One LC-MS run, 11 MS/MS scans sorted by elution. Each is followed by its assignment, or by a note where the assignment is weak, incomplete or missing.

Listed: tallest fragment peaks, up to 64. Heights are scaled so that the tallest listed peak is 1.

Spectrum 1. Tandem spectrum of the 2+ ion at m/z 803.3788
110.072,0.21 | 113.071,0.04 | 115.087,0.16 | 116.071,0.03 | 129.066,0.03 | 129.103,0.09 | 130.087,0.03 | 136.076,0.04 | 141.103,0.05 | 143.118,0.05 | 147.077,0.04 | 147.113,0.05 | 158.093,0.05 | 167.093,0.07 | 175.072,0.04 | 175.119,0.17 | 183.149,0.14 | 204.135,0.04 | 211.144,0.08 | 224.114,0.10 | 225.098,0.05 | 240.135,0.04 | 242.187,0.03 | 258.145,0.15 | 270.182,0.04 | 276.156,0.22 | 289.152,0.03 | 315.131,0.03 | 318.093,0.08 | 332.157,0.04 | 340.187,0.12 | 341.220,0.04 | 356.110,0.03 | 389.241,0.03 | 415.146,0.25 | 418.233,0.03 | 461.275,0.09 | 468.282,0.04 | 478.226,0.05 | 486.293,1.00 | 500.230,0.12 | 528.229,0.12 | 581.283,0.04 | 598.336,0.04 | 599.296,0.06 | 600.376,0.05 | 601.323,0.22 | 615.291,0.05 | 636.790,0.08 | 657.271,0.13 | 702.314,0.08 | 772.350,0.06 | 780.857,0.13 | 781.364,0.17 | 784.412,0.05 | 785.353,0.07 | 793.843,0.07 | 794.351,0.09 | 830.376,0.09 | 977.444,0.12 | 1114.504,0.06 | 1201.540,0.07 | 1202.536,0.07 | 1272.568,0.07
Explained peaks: y1+ (175.119), y4+ (478.226), y5+ (615.291), y6+ (702.314), y7+ (830.376), y8+ (977.444), y9+ (1114.504), y10+ (1201.540), y11+ (1272.568), y11++ (636.790), b2+ (175.072), y1-NH3+ (158.093), a2+ (147.077), imm. H (110.072), y10+ isotope (1202.536)
Suggested sequence: SSRASHFQSHSSER via the M+3 peak
Reliability: 0.99
Observed mass: 1604.743 Da (M+3 peak)

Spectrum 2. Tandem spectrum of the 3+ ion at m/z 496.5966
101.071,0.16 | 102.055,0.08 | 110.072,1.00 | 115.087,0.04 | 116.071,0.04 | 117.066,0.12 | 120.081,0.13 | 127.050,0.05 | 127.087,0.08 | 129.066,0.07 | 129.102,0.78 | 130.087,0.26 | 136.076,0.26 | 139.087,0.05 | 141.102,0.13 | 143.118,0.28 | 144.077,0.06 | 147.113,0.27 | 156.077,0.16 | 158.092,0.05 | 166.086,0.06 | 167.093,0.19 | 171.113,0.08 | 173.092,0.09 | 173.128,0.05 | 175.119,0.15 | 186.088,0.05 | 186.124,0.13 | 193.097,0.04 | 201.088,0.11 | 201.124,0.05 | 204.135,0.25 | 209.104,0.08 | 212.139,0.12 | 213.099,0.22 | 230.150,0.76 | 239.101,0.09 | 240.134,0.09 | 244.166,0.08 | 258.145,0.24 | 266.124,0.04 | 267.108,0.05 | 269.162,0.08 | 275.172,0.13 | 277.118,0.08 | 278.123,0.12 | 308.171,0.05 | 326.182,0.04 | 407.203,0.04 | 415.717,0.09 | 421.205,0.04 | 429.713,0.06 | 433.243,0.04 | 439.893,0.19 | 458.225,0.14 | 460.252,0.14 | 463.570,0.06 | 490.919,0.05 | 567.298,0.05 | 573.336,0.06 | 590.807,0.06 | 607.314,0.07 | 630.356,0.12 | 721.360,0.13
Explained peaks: y1+ (147.113), y2+ (204.135), y3+ (275.172), y5+ (460.252), y6+ (573.336), y7+ (630.356), y11++ (590.807), y12+++ (439.893), y13+++ (463.570), b2+ (171.113), b3+ (308.171), b5+ (607.314), b6+ (721.360), b7++ (429.713), b8++ (458.225), y1-H2O+ (129.102), y1-NH3+ (130.087), y2-H2O+ (186.124), y3-NH3+ (258.145), b7-NH3++ (421.205), a2+ (143.118), p-NH3+++ (490.919), imm. Q (101.071), imm. H (110.072)
Suggested sequence: VAHE[Carbamidomethyl]INHGIGQAGK
Reliability: 0.45
Other candidates: VAHEINH[Carbamidomethyl]GIGQAGK, probability 0.20; VAH[Carbamidomethyl]EINHGIGQAGK, probability 0.05
The site of the modification is ambiguous.
Observed mass: 1486.768 Da

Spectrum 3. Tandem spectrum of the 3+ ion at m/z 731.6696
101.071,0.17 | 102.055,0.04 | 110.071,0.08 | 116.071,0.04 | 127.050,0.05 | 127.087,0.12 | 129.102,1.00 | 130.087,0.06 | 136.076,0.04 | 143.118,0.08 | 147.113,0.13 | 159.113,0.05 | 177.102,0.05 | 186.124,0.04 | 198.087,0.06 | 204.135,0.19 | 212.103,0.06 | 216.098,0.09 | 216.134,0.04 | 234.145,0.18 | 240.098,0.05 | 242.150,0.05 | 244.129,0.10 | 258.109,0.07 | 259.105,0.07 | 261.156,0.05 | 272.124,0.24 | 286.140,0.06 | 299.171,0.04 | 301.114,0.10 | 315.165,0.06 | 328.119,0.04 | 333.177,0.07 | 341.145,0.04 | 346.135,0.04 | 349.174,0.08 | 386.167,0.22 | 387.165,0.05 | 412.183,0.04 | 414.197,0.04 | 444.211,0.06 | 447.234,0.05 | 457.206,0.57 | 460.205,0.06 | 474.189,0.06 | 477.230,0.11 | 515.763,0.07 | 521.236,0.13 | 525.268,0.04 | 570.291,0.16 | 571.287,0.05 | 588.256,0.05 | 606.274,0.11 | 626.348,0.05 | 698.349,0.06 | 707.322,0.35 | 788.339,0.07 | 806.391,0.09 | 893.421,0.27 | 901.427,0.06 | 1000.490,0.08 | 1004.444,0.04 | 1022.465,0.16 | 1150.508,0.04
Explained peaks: y1+ (147.113), y2+ (234.145), y3+ (349.174), y4+ (477.230), y5+ (606.274), y6+ (707.322), y7+ (806.391), y8+ (893.421), y9+ (1022.465), b2+ (272.124), b3+ (386.167), b4+ (457.206), b5+ (570.291), b6+ (698.349), y1-NH3+ (130.087), y2-H2O+ (216.134), y4-NH3+ (460.205), a1+ (129.102), a2+ (244.129), int(QS-H2O) (198.087), int(QS) (216.098), int(QE-H2O) (240.098), int(LQ) (242.150), int(QE) (258.109), int(SGN) (259.105), int(NAL) (299.171), int(DNA) (301.114), int(SGNS) (346.135), int(QSGN) (387.165), int(DNAL) (414.197), int(QESV) (444.211), imm. Q (101.071), imm. E (102.055)
Suggested sequence: [Carbamidomethyl]-VDNALQSGNSQESVTEQDSK
Reliability: 0.75
Observed mass: 2191.987 Da

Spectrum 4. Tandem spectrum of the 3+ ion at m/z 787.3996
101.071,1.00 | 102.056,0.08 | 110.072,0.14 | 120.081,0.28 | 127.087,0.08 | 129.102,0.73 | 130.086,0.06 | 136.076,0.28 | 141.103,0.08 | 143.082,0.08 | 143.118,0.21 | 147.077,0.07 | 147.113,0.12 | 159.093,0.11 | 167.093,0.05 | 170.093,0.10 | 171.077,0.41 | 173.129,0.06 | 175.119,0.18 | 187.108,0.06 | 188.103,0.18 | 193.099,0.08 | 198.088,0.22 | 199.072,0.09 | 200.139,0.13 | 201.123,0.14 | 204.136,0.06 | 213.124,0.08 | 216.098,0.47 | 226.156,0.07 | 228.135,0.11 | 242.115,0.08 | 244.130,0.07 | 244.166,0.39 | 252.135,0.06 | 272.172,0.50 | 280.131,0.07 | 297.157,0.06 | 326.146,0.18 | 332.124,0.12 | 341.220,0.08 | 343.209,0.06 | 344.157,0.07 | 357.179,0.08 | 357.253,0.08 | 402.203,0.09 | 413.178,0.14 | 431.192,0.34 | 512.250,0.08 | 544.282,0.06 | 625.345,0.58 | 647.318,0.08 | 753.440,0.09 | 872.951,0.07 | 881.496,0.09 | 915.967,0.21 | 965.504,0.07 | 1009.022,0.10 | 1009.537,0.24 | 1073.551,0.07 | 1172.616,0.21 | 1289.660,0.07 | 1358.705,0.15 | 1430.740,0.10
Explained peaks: y1+ (175.119), y2+ (272.172), y3+ (343.209), y6+ (625.345), y7+ (753.440), y8+ (881.496), y10+ (1172.616), y11+ (1358.705), y16++ (915.967), y17++ (965.504), y18++ (1009.022), b2+ (216.098), b3+ (344.157), b4+ (431.192), b2-H2O+ (198.088), b3-H2O+ (326.146), b4-H2O+ (413.178), b5-H2O+ (512.250), a1+ (101.071), a2+ (188.103), int(SV) (187.108), int(NL-CO) (200.139), int(KP) (226.156), int(NL) (228.135), int(QAP) (297.157), imm. Y (136.076), imm. W (159.093)
Suggested sequence: [Carbamidomethyl]-ASQSVSSNLAWYQQKPGQAPR
Reliability: 0.75
Observed mass: 2359.177 Da

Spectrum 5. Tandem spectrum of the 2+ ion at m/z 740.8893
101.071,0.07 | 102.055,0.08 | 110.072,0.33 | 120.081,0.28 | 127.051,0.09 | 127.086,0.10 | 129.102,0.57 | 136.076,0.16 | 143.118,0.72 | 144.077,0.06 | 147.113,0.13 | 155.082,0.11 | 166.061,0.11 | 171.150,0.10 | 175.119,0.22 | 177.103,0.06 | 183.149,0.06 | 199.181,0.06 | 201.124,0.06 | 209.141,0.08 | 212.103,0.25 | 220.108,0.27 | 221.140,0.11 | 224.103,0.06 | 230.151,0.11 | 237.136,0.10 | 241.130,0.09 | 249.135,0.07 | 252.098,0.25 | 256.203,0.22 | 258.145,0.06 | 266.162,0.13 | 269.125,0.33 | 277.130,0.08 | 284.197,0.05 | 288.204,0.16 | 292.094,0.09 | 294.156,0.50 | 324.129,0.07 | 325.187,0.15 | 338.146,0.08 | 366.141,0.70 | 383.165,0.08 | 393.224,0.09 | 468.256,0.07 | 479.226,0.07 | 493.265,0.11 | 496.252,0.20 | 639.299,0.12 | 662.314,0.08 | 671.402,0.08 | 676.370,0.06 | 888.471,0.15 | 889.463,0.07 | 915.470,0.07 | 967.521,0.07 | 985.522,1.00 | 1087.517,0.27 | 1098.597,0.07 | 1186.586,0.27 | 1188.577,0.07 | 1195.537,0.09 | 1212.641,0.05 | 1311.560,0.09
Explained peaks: none
Suggested sequence: not identified
Observed mass: 1479.764 Da

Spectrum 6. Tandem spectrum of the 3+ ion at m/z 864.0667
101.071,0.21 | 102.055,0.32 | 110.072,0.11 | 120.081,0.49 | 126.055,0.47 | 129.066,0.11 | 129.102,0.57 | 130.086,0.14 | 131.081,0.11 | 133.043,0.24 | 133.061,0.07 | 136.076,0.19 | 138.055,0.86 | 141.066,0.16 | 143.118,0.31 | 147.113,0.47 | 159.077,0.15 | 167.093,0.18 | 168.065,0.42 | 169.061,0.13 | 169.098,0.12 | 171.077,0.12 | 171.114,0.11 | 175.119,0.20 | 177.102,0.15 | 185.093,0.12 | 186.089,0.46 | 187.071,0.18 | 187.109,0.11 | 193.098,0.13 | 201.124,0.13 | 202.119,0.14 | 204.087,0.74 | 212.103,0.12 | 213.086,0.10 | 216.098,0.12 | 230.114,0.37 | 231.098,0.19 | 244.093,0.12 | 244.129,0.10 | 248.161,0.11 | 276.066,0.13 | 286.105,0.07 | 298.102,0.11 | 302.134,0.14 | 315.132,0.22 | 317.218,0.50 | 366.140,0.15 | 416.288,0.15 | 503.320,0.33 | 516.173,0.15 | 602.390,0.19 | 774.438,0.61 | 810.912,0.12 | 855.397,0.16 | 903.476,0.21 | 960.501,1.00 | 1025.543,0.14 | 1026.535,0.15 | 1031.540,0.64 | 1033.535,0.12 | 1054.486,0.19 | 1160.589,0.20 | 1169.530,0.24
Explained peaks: y1+ (147.113), y3+ (317.218), y4+ (416.288), y5+ (503.320), y6+ (602.390), y8+ (774.438), y9+ (903.476), y10+ (960.501), y11+ (1031.540), y12+ (1160.589), b2+ (186.089), b3+ (315.132), b9+ (1054.486), b10+ (1169.530), y1-H2O+ (129.102), y1-NH3+ (130.086), b2-NH3+ (169.061), b3-NH3+ (298.102), int(AG-CO) (101.071), int(AG) (129.066), int(GI-CO) (143.118), int(GE-CO) (159.077), int(VS-H2O) (169.098), int(GI) (171.114), int(GE) (187.071), int(VS) (187.109), int(TV) (201.124), int(TE-H2O) (213.086), int(NE-CO) (216.098), int(TE) (231.098), int(NE) (244.093), int(SVG) (244.129), int(DC[Carbamidomethyl]) (276.066), int(TEA) (302.134), imm. E (102.055), imm. H (110.072), imm. F (120.081), imm. C(cam) (133.043)
Suggested sequence: ANEPTH[Carbamidomethyl]FTVDC[Carbamidomethyl]TEAGEGDVSVGIK
Reliability: 0.65
Observed mass: 2589.178 Da

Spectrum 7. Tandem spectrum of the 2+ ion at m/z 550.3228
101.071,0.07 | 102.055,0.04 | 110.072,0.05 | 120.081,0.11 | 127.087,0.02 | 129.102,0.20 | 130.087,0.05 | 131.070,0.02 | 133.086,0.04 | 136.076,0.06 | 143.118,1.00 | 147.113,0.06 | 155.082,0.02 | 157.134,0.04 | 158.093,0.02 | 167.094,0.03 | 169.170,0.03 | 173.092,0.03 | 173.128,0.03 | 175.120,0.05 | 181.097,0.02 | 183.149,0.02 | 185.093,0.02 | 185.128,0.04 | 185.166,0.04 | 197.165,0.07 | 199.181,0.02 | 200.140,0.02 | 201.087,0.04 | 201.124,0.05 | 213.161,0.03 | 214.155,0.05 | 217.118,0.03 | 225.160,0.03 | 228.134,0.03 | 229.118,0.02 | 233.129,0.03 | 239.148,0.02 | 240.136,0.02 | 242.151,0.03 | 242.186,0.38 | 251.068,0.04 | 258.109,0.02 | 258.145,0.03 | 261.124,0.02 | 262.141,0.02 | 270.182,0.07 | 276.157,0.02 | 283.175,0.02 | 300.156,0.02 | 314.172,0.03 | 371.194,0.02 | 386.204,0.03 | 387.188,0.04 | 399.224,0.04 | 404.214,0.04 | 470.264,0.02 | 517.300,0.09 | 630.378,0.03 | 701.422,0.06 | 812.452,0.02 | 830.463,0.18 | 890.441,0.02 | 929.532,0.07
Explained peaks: y1+ (147.113), y2+ (276.157), y3+ (404.214), y4+ (517.300), y5+ (630.378), y6+ (701.422), y7+ (830.463), y8+ (929.532), b2+ (270.182), b3+ (399.224), b4+ (470.264), y1-H2O+ (129.102), y1-NH3+ (130.087), y2-H2O+ (258.145), y3-H2O+ (386.204), y3-NH3+ (387.188), y7-H2O+ (812.452), a1+ (143.118), a2+ (242.186), int(AI-CO) (157.134), int(EA-CO) (173.092), int(AI) (185.128), int(EA) (201.087), int(VE-CO) (201.124), int(LQ-CO) (214.155), int(VE) (229.118), int(LQ) (242.151), int(QE) (258.109), int(VEA) (300.156), int(EAI) (314.172), int(LQE) (371.194), imm. Q (101.071), imm. E (102.055)
Suggested sequence: [Carbamidomethyl]-IVEAILQEK
Reliability: 0.90
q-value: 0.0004; Observed mass: 1098.631 Da

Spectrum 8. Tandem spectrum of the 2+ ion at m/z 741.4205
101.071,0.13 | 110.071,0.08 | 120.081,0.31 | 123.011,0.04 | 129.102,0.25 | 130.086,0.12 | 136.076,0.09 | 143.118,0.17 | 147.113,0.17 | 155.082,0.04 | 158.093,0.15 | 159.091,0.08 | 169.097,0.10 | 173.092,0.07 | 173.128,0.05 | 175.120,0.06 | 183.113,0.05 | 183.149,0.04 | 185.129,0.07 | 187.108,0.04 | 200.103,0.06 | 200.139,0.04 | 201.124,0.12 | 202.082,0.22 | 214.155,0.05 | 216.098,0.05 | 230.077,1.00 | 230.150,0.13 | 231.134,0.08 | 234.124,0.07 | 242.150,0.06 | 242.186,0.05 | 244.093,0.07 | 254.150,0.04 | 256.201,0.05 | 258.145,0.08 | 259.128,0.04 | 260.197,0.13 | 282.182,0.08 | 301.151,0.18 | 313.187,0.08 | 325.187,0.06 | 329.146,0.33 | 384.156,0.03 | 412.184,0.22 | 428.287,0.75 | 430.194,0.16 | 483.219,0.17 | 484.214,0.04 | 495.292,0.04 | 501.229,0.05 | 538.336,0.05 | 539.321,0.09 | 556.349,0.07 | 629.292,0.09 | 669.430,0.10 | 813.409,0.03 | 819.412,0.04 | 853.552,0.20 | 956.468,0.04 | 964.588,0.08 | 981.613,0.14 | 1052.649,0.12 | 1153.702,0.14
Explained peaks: y1+ (147.113), y2+ (260.197), y4+ (428.287), y5+ (556.349), y6+ (669.430), y8+ (853.552), y9+ (981.613), y10+ (1052.649), y11+ (1153.702), b2+ (230.077), b3+ (329.146), b4+ (430.194), b5+ (501.229), b6+ (629.292), b8+ (813.409), y1-H2O+ (129.102), y1-NH3+ (130.086), y2-H2O+ (242.186), y5-NH3+ (539.321), y9-NH3+ (964.588), b4-H2O+ (412.184), b5-H2O+ (483.219), a2+ (202.082), a3+ (301.151), int(TA-H2O) (155.082), int(PA) (169.097), int(TA) (173.092), int(VT-CO) (173.128), int(VT-H2O) (183.113), int(IA) (185.129), int(AQ) (200.103), int(VT) (201.124), int(QI-CO) (214.155), int(QI) (242.150), int(PAL) (282.182), int(AQI) (313.187), imm. Q (101.071)
Suggested sequence: [Carbamidomethyl]-GDVTAQIALQPALK
Reliability: 0.75
Observed mass: 1480.826 Da

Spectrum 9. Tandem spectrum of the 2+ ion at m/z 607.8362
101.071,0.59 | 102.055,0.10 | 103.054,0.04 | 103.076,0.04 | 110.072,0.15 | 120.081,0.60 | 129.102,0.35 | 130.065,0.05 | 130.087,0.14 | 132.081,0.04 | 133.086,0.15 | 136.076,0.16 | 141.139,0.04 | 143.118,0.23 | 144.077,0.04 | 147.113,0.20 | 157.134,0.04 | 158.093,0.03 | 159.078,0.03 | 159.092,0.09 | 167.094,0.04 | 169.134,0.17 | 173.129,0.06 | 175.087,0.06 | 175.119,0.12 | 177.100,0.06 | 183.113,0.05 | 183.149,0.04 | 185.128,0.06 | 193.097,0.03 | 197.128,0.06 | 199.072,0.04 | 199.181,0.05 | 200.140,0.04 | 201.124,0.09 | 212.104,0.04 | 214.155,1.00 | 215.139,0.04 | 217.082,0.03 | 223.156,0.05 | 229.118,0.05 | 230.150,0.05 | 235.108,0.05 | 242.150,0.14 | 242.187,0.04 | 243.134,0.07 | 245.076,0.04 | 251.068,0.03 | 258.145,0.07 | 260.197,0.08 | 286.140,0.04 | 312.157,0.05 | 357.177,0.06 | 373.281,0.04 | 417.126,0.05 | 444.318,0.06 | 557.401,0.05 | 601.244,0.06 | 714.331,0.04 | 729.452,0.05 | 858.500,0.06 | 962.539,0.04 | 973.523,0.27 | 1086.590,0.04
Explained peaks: y1+ (147.113), y2+ (260.197), y3+ (373.281), y4+ (444.318), y5+ (557.401), y7+ (729.452), y8+ (858.500), y9+ (973.523), b2+ (242.150), b3+ (357.177), y1-H2O+ (129.102), y1-NH3+ (130.087), y2-H2O+ (242.187), a1+ (101.071), a2+ (214.155), int(IA-CO) (157.134), int(IA) (185.128), int(LD-CO) (201.124), int(DE-CO) (217.082), int(LD) (229.118), int(DE) (245.076), int(GDI) (286.140), int(DEGD) (417.126), imm. E (102.055)
Suggested sequence: [Carbamidomethyl]-ALDEGDIALLK
Reliability: 0.70
Observed mass: 1213.658 Da

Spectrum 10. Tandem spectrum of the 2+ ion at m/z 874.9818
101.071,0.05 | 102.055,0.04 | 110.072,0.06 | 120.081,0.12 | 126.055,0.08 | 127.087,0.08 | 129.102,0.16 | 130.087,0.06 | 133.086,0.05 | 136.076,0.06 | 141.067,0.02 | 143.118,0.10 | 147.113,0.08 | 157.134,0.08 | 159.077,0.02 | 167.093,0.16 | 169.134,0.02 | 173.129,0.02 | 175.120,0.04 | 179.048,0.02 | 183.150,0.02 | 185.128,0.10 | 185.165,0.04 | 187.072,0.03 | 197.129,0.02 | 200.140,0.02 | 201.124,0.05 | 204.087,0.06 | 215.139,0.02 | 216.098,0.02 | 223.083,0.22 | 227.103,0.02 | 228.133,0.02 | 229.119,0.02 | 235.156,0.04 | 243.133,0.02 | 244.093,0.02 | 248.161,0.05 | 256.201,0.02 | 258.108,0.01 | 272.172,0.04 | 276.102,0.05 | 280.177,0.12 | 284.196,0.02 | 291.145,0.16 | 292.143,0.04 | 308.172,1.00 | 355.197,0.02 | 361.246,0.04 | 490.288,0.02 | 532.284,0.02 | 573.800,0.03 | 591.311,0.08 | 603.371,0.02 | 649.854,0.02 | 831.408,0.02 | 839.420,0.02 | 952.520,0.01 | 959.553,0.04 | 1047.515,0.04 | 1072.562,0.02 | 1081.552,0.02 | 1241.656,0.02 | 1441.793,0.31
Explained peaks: y1+ (147.113), y2+ (248.161), y3+ (361.246), y4+ (490.288), y5+ (603.371), y13+ (1441.793), b2+ (308.172), b9+ (1047.515), b10++ (573.800), y1-H2O+ (129.102), y1-NH3+ (130.087), b11-H2O+ (1241.656), a1+ (143.118), a2+ (280.177), int(TV-CO) (173.129), int(LT-H2O) (197.129), int(VQ-CO) (200.140), int(TV) (201.124), int(LT) (215.139), int(VQ) (228.133), int(EV) (229.119), int(LE) (243.133), int(QE) (258.108), imm. Q (101.071), imm. E (102.055), imm. H (110.072)
Suggested sequence: [Carbamidomethyl]-IHPGQTVQEVLELTK
Reliability: 0.60
Other candidates: IH[Carbamidomethyl]PGQTVQEVLELTK, probability 0.10
The site of the modification is ambiguous.
Observed mass: 1747.949 Da

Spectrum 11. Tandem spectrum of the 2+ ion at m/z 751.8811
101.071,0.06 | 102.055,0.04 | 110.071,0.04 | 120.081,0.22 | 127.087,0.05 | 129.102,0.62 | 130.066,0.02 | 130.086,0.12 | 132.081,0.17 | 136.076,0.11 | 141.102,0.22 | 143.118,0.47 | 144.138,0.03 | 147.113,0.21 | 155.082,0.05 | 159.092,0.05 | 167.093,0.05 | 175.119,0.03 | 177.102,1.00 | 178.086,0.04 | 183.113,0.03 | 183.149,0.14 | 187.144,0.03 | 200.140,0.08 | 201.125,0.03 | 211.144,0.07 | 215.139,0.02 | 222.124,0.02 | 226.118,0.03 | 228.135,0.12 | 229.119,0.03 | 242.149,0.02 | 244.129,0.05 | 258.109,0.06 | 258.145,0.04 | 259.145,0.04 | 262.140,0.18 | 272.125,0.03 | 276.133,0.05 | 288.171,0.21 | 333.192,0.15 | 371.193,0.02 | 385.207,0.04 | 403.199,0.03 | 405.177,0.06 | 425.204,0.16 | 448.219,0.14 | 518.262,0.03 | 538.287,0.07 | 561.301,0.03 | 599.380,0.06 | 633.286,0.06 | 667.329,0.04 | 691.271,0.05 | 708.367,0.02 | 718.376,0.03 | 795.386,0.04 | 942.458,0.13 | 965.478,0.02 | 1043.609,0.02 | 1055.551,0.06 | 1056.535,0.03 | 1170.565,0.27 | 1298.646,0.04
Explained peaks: y1+ (147.113), y2+ (262.140), y3+ (425.204), y4+ (538.287), y5+ (667.329), y6+ (795.386), y7+ (942.458), y8+ (1055.551), y9+ (1170.565), y10+ (1298.646), b2+ (333.192), b3+ (448.219), b4+ (561.301), b5+ (708.367), b7+ (965.478), y1-H2O+ (129.102), y1-NH3+ (130.086), y2-H2O+ (244.129), a1+ (177.102), int(DI-CO) (201.125), int(DI) (229.119), int(QE) (258.109), int(FQ) (276.133), int(QEI) (371.193), int(FQE) (405.177), int(IFQE) (518.262), imm. Q (101.071), imm. E (102.055), imm. F (120.081), imm. Y (136.076)
Suggested sequence: [Carbamidomethyl]-FKDIFQEIYDK
Reliability: 0.90
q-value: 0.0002; Observed mass: 1501.748 Da

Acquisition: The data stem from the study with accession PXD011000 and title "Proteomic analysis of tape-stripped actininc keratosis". The sample analysed here came from Homo sapiens. The sample: material: skin stratum corneum (tape strip); clinical group: actinic keratosis lesion. Digestion protease: trypsin. Data were collected with HCD fragmentation on Q Exactive.